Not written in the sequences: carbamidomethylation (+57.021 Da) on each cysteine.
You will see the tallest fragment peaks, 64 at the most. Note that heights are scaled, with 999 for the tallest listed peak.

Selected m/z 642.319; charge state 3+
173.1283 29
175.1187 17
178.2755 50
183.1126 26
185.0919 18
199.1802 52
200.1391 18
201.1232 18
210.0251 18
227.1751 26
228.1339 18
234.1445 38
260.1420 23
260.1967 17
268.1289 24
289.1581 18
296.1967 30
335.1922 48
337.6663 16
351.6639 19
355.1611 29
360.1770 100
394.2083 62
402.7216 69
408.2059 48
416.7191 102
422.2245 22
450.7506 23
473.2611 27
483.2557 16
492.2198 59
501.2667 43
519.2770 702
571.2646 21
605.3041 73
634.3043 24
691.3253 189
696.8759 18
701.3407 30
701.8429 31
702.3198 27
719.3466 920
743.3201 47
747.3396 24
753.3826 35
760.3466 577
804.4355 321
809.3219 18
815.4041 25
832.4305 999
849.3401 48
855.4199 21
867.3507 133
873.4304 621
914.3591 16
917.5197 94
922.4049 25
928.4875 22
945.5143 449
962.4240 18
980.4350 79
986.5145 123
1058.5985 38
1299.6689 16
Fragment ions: -
Top candidate: no confident match
Neutral mass: 1923.935 Da

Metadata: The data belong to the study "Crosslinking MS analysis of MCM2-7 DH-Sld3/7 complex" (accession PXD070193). The sample originates from Saccharomyces cerevisiae. Experimental condition: run type: fraction series; material: purified MCM2-7 double hexamer-Sld3/Sld7 protein complex; treatment: BS3 crosslinking; dose: 5 mM BS3; extract: tryptic peptides, size exclusion enriched crosslinked peptides; fraction: SEC fraction 10. Cleaved with trypsin. Data were collected on Orbitrap Fusion Lumos.